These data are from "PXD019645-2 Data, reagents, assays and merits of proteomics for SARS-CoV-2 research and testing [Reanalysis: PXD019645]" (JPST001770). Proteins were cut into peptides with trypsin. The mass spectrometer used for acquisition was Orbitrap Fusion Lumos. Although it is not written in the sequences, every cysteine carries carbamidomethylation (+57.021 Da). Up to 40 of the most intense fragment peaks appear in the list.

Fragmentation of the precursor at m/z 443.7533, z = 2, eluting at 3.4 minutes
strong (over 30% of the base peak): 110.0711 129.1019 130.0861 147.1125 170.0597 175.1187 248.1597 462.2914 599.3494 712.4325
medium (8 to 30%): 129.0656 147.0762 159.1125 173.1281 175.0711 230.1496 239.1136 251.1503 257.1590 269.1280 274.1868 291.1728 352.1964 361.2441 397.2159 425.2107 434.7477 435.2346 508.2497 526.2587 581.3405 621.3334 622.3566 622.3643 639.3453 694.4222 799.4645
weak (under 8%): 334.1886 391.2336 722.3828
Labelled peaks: 599.3494 is y5 | 129.1019 is y1-H2O | 712.4325 is y6 | 462.2914 is y4 | 110.0711 is immonium H | 147.1125 is y1 | 130.0861 is y1-NH3 | 248.1597 is y2 | 799.4645 is y7 | 425.2107 is b4 | 147.0762 is a2 | 581.3405 is y5-H2O | 175.0711 is b2 | 239.1136 is int(HT) | 526.2587 is b5 | 397.2159 is a4 | 508.2497 is b5-H2O | 352.1964 is int(LHT) | 251.1503 is int(LH) | 361.2441 is y3 | 694.4222 is y6-H2O | 291.1728 is y5-H2O 2+ | 621.3334 is b6-H2O | 435.2346 is precursor-NH3 2+ | 230.1496 is y2-H2O | 639.3453 is b6 | 434.7477 is precursor-H2O 2+ | 722.3828 is b7-H2O | 391.2336 is y7-H2O 2+ | 334.1886 is int(LHT-H2O)
Putative IDs:
1. SSLHTLTK [confident]
Modified residues: none | Molecular formula: C38H67N11O13 | Bonds covered: 7 of 7 | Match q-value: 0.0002 | Neutral mass: 885.492 Da | Order taken from the database: none